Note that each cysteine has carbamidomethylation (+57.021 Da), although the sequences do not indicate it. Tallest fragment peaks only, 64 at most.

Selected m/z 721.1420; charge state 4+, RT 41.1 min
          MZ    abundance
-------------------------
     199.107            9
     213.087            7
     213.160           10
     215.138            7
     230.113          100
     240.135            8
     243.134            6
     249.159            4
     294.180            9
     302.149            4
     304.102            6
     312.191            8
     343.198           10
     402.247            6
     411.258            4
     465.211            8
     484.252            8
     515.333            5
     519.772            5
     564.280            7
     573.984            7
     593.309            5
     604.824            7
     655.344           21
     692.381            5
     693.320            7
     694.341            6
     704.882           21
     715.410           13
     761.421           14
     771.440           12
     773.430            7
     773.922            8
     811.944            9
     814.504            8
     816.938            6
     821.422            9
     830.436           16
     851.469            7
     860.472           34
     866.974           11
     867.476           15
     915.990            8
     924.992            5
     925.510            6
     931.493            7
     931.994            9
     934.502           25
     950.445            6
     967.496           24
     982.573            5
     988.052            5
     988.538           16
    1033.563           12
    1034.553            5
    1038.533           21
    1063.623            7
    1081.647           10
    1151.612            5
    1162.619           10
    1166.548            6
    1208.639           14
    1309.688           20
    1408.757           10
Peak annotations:
ion	m/z
y3	402.25
y4	515.33
y6	715.41
y7	830.44
y8	967.50
y8 2+	484.25
y9	1038.53
y9 2+	519.77
y10	1151.61
y11	1208.64
y11 2+	604.82
y12	1309.69
y12 2+	655.34
y13	1408.76
y13 2+	704.88
y14 2+	761.42
y15 2+	811.94
y16 2+	860.47
y16 3+	573.98
y17 2+	924.99
b2	213.16
b7	771.44
b8	934.50
b9	1033.56
b10	1162.62
y16-H2O 2+	851.47
y17-H2O 2+	915.99
internal PT	199.11
internal TI	215.14
internal LE	243.13
internal PTI-H2O	294.18
internal PGF	302.15
internal PTI	312.19
internal TGLA	343.20
internal PTIV	411.26
internal PGFY	465.21
internal PGFYV	564.28
internal PGFYVE	693.32
Peptide: VLEKPGFYVEPTIVTGLAHDAEIVQR
Confidence in the match: 0.99
Could also be: none
Modified residues: none; Chemical formula: C132H209N33O39; Calculated mass: 2880.5385 Da; Error: +0.1 ppm; Explained intensity: 60%; Backbone bonds with an ion: 17 of 25

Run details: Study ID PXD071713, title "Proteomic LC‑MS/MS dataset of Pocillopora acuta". The specimen is from Pocillopora acuta. The sample: material: whole larvae (pool of 10); time: planula larva. Proteins were cut into peptides with trypsin. Measured on Q Exactive HF (HCD).